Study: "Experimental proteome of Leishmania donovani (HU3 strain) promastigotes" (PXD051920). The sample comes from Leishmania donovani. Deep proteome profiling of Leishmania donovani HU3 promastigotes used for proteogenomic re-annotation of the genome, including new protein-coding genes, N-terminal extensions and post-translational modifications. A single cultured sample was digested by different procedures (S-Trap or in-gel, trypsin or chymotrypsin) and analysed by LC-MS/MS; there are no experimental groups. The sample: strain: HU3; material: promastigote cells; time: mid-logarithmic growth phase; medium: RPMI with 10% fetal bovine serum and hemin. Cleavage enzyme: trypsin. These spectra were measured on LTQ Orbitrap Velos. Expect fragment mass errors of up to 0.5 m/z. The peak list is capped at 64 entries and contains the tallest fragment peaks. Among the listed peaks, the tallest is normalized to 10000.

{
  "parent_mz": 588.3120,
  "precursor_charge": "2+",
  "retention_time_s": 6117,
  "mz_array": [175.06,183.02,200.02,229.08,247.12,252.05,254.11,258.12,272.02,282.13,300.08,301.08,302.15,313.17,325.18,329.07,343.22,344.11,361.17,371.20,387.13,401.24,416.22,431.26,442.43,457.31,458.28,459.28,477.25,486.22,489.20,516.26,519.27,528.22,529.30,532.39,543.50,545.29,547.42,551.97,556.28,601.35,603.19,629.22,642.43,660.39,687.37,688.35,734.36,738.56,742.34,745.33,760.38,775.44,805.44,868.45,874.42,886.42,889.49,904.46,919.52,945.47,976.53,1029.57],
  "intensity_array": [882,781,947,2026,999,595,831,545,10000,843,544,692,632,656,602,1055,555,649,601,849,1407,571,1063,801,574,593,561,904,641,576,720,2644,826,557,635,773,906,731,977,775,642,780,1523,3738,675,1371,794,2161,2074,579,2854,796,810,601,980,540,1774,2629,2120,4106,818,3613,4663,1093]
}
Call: AQSFLIEDPR
Confidence: near certain
Elemental formula: C52H82N14O17
Calculated monoisotopic mass: 1174.5982 Da
Precursor error: +9.5 ppm
Cleavages seen: 8 of 9
Source protein: GMP reductase (GMPR, E9BDA8)
Position in protein: 95-104
Neutral mass: 1174.609 Da
Order not fixed by the main ion series: A1-Q2
Peak annotations:
ion	m/z
y1 +R	175.06
y2 +P	272.02
y3 +D	387.13
y4 +E	516.26
y5 +I	629.22
y6 +L	742.34
y7 +F	889.49
y8 +S	976.53
b2 +AQ	200.02
b5 +SFL	547.42
b6 +I	660.39
b8 +ED	904.46
y2-H2O	254.11
b2-NH3	183.02
b4-H2O	416.22
b5-H2O	529.30
b6-H2O	642.43
b8-H2O	886.42
a5	519.27